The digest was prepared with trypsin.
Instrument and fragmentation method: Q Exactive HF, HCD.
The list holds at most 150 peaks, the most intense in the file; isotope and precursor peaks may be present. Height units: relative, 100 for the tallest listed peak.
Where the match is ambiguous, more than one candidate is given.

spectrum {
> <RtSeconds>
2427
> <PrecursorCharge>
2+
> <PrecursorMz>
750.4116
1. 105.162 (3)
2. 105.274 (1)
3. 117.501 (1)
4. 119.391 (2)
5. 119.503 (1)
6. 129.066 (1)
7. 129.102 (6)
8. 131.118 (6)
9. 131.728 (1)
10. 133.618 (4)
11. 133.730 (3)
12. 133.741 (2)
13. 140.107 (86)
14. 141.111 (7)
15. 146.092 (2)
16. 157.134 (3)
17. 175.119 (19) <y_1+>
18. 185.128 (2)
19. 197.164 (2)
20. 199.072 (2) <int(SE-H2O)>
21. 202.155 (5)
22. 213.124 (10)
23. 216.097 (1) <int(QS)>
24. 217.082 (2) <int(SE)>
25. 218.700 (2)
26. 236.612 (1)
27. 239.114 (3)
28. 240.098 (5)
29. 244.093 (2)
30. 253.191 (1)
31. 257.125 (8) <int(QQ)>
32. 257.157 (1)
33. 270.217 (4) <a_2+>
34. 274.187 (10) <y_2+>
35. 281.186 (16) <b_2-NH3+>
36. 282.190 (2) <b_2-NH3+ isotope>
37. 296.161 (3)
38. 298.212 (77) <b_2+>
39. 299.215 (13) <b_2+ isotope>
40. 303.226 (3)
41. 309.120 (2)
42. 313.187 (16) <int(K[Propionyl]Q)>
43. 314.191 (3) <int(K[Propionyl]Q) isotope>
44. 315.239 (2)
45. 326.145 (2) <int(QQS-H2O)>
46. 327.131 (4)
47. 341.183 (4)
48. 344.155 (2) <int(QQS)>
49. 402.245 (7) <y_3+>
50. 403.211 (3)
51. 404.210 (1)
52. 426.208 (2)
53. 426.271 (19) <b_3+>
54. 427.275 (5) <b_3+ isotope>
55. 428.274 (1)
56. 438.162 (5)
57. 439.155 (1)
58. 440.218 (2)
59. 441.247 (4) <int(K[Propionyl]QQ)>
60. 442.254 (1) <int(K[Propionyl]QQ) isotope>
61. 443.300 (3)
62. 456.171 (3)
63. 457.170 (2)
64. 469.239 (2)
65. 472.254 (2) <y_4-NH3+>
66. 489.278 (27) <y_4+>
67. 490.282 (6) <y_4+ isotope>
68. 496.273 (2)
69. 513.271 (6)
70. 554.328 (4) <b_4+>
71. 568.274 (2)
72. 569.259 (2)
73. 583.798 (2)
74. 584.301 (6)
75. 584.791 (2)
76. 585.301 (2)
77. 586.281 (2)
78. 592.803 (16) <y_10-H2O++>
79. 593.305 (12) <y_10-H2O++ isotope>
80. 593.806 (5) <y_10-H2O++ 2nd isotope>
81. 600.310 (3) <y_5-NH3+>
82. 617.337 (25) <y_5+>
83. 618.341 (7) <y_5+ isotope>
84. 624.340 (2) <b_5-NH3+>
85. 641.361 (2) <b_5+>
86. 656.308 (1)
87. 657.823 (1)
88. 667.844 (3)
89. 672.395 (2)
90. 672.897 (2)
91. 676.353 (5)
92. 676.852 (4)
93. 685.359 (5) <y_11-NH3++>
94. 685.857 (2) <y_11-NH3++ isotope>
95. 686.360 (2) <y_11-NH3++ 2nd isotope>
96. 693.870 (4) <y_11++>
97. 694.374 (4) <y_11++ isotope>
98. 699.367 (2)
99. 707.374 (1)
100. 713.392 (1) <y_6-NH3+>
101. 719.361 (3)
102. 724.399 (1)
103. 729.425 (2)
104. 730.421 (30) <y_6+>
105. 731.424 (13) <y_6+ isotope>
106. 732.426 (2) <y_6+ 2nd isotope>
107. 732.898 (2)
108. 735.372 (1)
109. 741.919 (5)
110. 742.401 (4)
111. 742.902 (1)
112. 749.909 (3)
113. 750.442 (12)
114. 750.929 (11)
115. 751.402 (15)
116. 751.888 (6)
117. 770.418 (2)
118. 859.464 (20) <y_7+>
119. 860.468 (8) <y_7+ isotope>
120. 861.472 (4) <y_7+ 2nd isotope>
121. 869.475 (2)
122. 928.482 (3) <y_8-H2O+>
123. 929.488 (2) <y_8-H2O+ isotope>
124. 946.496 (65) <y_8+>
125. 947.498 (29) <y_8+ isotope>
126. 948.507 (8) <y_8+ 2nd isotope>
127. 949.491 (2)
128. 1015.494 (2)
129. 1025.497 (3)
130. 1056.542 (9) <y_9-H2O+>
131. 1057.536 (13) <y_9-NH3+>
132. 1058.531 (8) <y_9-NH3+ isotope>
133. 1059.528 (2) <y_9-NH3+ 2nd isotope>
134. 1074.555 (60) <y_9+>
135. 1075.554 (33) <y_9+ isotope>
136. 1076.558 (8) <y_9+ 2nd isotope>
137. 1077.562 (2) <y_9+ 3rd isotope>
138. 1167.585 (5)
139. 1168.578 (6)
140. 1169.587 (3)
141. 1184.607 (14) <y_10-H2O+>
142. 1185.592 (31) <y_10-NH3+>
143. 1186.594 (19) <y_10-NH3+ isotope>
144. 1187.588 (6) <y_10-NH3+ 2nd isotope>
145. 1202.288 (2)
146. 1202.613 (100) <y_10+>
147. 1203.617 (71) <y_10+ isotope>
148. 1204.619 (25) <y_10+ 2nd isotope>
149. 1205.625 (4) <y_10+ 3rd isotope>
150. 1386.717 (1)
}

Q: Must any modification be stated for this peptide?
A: Yes, the peptide bears propionylation on K2.

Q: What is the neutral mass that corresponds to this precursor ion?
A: 1498.809 Da, i.e. (m/z − 1.00728) × 2.

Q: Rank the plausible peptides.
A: LK[Propionyl]QQSELQSQVR
P(correct): 90%

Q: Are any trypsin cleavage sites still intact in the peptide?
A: The peptide contains none.

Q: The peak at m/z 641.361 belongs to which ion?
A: You are looking at b_5+ at m/z 641.361, which corresponds to the first 5 residues (LKQQS), charge 1+.

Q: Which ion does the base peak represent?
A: At m/z 1202.613 the ion is y_10+, which denotes the last 10 residues (QQSELQSQVR), charge 1+.